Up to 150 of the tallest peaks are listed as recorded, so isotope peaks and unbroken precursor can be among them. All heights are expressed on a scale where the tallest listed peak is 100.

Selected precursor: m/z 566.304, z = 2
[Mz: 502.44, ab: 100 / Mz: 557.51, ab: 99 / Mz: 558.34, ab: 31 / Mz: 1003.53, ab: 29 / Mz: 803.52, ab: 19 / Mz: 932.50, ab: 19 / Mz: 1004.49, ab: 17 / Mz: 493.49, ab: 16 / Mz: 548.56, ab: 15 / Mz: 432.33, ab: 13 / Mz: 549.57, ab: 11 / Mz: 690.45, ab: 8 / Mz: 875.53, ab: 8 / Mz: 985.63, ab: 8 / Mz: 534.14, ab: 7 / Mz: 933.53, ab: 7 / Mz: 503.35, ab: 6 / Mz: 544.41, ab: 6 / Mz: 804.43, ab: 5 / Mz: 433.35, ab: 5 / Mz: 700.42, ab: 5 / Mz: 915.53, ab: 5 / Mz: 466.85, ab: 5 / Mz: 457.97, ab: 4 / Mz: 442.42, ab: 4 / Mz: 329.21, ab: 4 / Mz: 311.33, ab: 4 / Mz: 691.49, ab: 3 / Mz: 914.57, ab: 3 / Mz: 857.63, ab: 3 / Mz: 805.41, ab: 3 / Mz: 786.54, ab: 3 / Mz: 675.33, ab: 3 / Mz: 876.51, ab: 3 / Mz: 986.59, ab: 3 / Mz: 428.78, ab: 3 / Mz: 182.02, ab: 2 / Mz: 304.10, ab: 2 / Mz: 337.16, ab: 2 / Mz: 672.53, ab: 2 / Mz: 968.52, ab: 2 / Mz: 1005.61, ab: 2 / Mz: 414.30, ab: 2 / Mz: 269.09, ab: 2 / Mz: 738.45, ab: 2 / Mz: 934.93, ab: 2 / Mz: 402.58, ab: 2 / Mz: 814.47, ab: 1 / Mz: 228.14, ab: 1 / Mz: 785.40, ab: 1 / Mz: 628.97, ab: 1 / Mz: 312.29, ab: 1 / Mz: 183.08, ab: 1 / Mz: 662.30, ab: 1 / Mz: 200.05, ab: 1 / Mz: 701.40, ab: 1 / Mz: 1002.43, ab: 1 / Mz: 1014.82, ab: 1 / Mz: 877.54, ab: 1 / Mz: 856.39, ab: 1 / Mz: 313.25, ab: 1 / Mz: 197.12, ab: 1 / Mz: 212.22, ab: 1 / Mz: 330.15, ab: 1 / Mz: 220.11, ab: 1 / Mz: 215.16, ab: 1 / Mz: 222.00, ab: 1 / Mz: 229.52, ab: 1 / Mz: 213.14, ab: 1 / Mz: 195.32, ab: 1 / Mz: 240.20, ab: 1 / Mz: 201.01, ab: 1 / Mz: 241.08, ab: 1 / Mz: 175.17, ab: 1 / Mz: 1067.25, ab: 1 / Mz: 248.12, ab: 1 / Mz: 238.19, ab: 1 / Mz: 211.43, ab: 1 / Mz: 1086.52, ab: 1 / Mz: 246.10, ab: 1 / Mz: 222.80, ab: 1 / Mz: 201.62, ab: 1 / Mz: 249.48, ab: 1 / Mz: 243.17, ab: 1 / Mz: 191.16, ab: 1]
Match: KAELEEREK [0.99]
PTMs: none; Chemical formula: C47H82N14O18; Calculated mass: 1130.5932 Da; Matched intensity: 70%; Cleavages seen: 5 of 8; Protein match: Protein Daple (CCDC88C, Q9P219); Location: 1220-1228; Organism: Homo sapiens; Neutral mass: 1130.593 Da; Order not fixed by the main ion series: R7-K9
Peak identities: 432.33 (y3), 690.45 (y5), 803.52 (y6), 932.50 (y7), 466.85 (y7^2), 1003.53 (y8), 502.44 (y8^2), 329.21 (b3), 442.42 (b4), 700.42 (b6), 544.41 (y4-NH3), 786.54 (y6-NH3), 914.57 (y7-H2O), 915.53 (y7-NH3), 311.33 (b3-H2O), 968.52 (b8-NH3), 493.49 (b8^2 or y8-H2O^2), 557.51 (parent-H2O^2), 691.49 (y5 M+1), 701.40 (b6 M+1), 804.43 (y6 M+1), 933.53 (y7 M+1), 1004.49 (y8 M+1)

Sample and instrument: Derived from Homo sapiens. Recorded for this sample: strain: MCF-7; material: cells; extract: immunoprecipitate, in-gel trypsin digest. Protein digestion was performed with trypsin. MS2 resolution: low (0.5 m/z tolerance).